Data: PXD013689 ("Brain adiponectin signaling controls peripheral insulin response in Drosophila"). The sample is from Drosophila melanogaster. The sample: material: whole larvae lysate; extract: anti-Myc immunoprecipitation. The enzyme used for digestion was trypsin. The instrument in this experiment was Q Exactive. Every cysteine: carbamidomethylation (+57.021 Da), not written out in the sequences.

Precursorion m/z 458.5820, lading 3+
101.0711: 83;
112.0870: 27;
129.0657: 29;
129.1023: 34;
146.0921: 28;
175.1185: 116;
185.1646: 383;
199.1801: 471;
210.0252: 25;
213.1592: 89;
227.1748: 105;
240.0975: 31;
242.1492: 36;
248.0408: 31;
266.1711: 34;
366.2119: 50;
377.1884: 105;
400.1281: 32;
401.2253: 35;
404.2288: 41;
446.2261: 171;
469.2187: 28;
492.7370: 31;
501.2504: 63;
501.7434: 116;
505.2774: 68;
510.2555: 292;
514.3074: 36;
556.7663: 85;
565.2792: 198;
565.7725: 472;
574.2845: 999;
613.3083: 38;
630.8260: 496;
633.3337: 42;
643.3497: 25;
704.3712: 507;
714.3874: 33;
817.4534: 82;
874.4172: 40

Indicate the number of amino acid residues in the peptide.
Number of residues: 11.

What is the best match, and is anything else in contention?
LLQQCAELSRR
Posterior probability: 99%

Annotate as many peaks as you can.
101.0711,immonium Q
112.0870,immonium R-NH3
175.1185,y1
199.1801,a2
227.1748,b2
242.1492,internal-LQ
266.1711,y4++
366.2119,y6++
401.2253,y3-NH3
446.2261,y7++
501.2504,y8-H2O++
501.7434,y8-NH3++
510.2555,y8++
514.3074,y4-NH3
565.2792,y9-H2O++
565.7725,y9-NH3++
574.2845,y9++
630.8260,y10++
643.3497,y5-NH3
714.3874,y6-NH3
874.4172,y7-NH3
Likely interfering peptide: VIAQTWAK, 2+, precursor 458.77. Ions: b2 213.1592, y3 404.2288, y4 505.2774, y5 633.3337, y6 704.3712, y7 817.4534